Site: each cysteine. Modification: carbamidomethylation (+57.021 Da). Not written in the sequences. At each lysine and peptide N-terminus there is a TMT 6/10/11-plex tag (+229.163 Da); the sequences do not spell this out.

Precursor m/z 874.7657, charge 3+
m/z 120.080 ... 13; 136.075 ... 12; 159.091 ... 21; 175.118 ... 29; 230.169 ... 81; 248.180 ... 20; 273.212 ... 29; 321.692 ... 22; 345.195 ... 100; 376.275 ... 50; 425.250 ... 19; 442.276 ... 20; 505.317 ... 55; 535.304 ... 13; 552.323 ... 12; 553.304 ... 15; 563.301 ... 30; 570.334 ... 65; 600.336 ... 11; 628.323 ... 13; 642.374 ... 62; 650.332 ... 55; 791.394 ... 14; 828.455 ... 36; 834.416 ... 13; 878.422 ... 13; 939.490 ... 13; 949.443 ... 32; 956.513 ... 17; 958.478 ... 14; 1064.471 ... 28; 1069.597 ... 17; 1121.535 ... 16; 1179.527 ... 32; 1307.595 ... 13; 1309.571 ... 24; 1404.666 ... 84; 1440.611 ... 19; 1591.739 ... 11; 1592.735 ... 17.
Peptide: GFESPSDN(deam)SSAMLLQWHEK (0.99)
Modified residues: deamidation on N8
Chemical formula: C110[13C]8H178N26[15N]2O37S
Precursor mass error: -3.2 ppm
Explained intensity: 52%
Bonds covered: 13 of 18
Neutral mass: 2621.275 Da
Residues the ladder does not order: G1-E3, P5-S6, S9-A11
Fragment assignments: 120.080 Imm-F | 159.091 Imm-W | 230.169 tag ion | 321.692 y3²⁺ | 376.275 y1 | 505.317 y2 | 535.304 y6²⁺ | 563.301 b3 | 642.374 y3 | 650.332 b4 | 828.455 y4 | 834.416 b6 | 939.490 y5-NH3 | 949.443 b7 | 956.513 y5 | 1064.471 b8 | 1069.597 y6 | 1309.571 b11 | 1440.611 b12

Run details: This sample is of Homo sapiens origin. Recorded for this sample: strain: SaOS-2; material: osteosarcoma cells; tmt mix: MST4 overexpression and empty vector control, three replicates each. Proteolysis: trypsin. Mass spectrometer Orbitrap Fusion, fragmentation HCD.